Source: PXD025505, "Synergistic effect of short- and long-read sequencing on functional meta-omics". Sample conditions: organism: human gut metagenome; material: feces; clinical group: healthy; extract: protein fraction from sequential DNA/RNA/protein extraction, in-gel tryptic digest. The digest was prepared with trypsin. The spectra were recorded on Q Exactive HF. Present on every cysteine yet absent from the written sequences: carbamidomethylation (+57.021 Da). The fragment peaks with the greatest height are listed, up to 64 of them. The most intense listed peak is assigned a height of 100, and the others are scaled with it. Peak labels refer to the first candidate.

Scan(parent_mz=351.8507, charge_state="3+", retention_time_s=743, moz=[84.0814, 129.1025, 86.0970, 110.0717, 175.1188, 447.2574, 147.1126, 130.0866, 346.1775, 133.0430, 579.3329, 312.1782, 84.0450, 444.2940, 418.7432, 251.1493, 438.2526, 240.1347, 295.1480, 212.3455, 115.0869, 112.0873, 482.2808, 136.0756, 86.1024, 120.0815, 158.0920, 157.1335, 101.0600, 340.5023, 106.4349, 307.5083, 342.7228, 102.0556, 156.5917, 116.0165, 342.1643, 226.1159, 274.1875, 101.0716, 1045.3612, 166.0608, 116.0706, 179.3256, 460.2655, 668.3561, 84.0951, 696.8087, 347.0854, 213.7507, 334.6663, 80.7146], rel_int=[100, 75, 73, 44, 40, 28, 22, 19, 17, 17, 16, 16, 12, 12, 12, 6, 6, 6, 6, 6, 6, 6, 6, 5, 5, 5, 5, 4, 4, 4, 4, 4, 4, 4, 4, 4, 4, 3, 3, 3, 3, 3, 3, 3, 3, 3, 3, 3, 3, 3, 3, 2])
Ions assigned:
y1+ +R	175.1188
y2+ +H	312.1782
y2++	156.5917
y4+ +GL	482.2808
y5+ +P	579.3329
y7++ +TR	418.7432
y8++ +G	447.2574
y1-NH3+	158.0920
y2-NH3+	295.1480
y8-H2O++	438.2526
a1+	133.0430
precursor-NH3+++	346.1775
internal LH	251.1493
imm(L/I)	86.0970
imm(H)	110.0717
imm(R-NH3)	112.0873
Ranked matches:
1) CGTRPGLHR (confidence 0.99)
Modifications: only the fixed ones; Chemical formula: C42H72N18O12S; Cleavages seen: 6 of 8; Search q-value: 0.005; Observed mass: 1052.530 Da; Termini: one end was not made by the enzyme; Order not fixed by the main ion series: T3-R4, G6-L7